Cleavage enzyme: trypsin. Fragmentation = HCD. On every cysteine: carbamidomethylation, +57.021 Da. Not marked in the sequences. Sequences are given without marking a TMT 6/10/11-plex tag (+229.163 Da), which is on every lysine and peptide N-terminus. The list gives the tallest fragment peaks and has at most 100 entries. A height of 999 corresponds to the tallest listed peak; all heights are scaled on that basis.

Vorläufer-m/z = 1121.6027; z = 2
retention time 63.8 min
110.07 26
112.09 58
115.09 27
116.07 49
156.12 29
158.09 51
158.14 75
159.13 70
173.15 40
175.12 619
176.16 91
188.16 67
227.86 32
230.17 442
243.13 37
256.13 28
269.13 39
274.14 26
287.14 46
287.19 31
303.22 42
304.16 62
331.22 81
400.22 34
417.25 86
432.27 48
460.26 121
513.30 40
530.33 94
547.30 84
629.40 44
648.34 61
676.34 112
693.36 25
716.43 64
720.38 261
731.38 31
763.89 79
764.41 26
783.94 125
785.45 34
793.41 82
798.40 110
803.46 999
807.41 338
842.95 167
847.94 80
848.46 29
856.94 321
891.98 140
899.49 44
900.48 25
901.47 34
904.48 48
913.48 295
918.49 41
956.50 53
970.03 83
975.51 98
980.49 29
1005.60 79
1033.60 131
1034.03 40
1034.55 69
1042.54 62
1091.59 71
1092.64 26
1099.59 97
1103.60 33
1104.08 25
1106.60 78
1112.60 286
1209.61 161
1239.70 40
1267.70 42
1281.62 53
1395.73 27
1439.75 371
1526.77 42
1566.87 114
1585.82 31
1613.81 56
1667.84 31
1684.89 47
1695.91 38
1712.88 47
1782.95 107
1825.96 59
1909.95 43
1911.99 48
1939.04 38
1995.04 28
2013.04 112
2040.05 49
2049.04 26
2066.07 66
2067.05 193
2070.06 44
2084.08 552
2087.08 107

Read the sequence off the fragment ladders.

With a charge of 2+, the precursor at m/z 1121.6027 amounts to 2241.191 Da as a neutral molecule.

Reading from the C-terminal end, the y series starts at water plus a proton (19.018):
y1 175.12: +156.10 = R
y2 304.16: +129.04 = E
y3 417.25: +113.09 = L/I
y4 530.33: +113.08 = L/I
y5 629.40: +99.07 = V
y6 716.43: +87.03 = S
y7 803.46: +87.03 = S
y8 918.49: +115.03 = D
y9 975.51: +57.02 = G
y11 1209.61: +234.10 = possibly A + Y, or F + S, or H + P (order not shown)
y12 1566.87: +357.26 = K(+229.16)
y13 1695.91: +129.04 = E
y14 1782.95: +87.04 = S
y15 1911.99: +129.04 = E
From the end of the y ladder to the whole peptide (MH+): 330.21 = T with the terminal +229.16

b series, reading in from the N-terminus, initial value a proton (1.007):
b1 331.22: +330.21 = T with the terminal +229.16
b2 460.26: +129.04 = E
b3 547.30: +87.04 = S
b4 676.34: +129.04 = E
b5 1033.60: +357.26 = K(+229.16)
b7 1267.70: +234.10 = possibly A + Y, or F + S, or H + P (order not shown)
b9 1439.75: +172.05 = possibly D + G (order not shown)
b10 1526.77: +87.02 = S
b11 1613.81: +87.04 = S
b12 1712.88: +99.07 = V
b13 1825.96: +113.08 = L/I
b14 1939.04: +113.08 = L/I
Subtract the last b ion from the whole peptide (MH+, less water): 285.15 = possibly E + R, or V + W (order not shown)

Putting the steps together: TESEK[234.10 Da]GDSSVLLER. This is not a full sequence. L stands for leucine or isoleucine, which have the same mass.

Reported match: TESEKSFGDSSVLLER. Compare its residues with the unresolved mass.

- SF: calculated 234.100, observed 234.10
Whole peptide: calculated 2241.189 Da, measured 2241.191.

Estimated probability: 99%
Ions assigned:
112.09	imm(R-NH3)
158.09	y1-NH3
175.12	y1
230.17	cleaved tag
243.13	int. LE
256.13	int. SSV-H2O
274.14	int. SSV
287.14	y2-NH3
303.22	a1
304.16	y2
331.22	b1
400.22	y3-NH3
417.25	y3
432.27	a2
460.26	b2
513.30	y4-NH3
530.33	y4
547.30	b3
629.40	y5
648.34	a4
676.34	b4
716.43	y6
720.38	b9++
763.89	b10++
783.94	y12++
785.45	y7-H2O
798.40	b11-H2O++
803.46	y7
807.41	b11++
847.94	b12-H2O++
848.46	y13++
856.94	b12++
891.98	y14++
900.48	y8-H2O
901.47	y8-NH3
904.48	b13-H2O++
913.48	b13++
918.49	y8
956.50	y15++
970.03	b14++
975.51	y9
1005.60	a5
1033.60	b5
1034.55	b15++
1103.60	b6-NH3
1112.60	precursor-H2O++
1209.61	y11
1239.70	a7
1267.70	b7
1439.75	b9
1526.77	b10
1566.87	y12
1585.82	a11
1613.81	b11
1684.89	a12
1695.91	y13
1712.88	b12
1782.95	y14
1825.96	b13
1911.99	y15
1939.04	b14